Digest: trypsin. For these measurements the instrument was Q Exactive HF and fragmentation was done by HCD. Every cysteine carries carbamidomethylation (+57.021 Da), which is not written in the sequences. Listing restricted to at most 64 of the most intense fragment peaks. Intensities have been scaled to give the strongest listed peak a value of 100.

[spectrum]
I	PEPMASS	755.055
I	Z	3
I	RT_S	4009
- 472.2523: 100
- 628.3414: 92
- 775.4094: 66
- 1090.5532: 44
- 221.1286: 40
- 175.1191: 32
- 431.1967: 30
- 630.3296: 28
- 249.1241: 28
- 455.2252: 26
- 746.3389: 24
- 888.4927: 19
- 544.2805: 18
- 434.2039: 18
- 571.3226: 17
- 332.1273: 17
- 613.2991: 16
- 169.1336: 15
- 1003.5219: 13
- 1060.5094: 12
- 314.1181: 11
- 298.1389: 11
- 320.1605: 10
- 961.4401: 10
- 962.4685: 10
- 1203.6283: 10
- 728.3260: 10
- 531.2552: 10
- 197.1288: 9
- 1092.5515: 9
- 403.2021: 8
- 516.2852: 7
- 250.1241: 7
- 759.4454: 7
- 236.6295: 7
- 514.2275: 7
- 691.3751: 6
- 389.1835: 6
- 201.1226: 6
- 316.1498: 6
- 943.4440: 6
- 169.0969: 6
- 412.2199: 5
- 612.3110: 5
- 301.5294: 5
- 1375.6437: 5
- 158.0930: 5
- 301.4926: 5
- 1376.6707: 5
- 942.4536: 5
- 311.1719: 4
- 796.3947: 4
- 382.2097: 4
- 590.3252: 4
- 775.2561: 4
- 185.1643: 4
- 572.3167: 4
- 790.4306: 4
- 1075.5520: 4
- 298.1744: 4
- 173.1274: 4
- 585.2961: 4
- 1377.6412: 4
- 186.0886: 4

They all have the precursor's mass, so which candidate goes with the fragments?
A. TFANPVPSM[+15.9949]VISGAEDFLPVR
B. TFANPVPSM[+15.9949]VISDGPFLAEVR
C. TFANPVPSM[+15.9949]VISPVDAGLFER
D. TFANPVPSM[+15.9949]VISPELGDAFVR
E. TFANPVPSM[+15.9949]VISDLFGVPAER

Select E (TFANPVPSM[+15.9949]VISDLFGVPAER). b and y ions that find a matching peak: 11 for A, 13 for B, 12 for C, 11 for D and 18 for E.

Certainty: almost certain, 99%
Interpreted peaks: 472.2523 y4; 628.3414 y6; 775.4094 y7; 1090.5532 y10; 221.1286 a2; 175.1191 y1; 431.1967 internal VPSM[+15.9949]; 630.3296 b6; 249.1241 b2; 455.2252 y4-NH3; 888.4927 y8; 544.2805 internal PSM[+15.9949]VI; 434.2039 b4; 571.3226 y5; 332.1273 internal PSM[+15.9949]; 613.2991 b6-NH3; 169.1336 internal PV-CO; 1003.5219 y9; 1060.5094 b10; 314.1181 internal PSM[+15.9949]-H2O; 298.1389 internal PAE; 320.1605 b3; 961.4401 b9; 1203.6283 y11; 531.2552 b5; 197.1288 internal PV; 236.6295 y4++; 514.2275 b5-NH3; 201.1226 internal IS; 316.1498 internal ISD; 943.4440 b9-H2O; 169.0969 internal PA; 612.3110 b6-H2O; 1375.6437 b13; 158.0930 y1-NH3; 311.1719 internal NPV; 796.3947 b8-H2O; 382.2097 internal ANPV; 173.1274 internal IS-CO; 186.0886 internal AN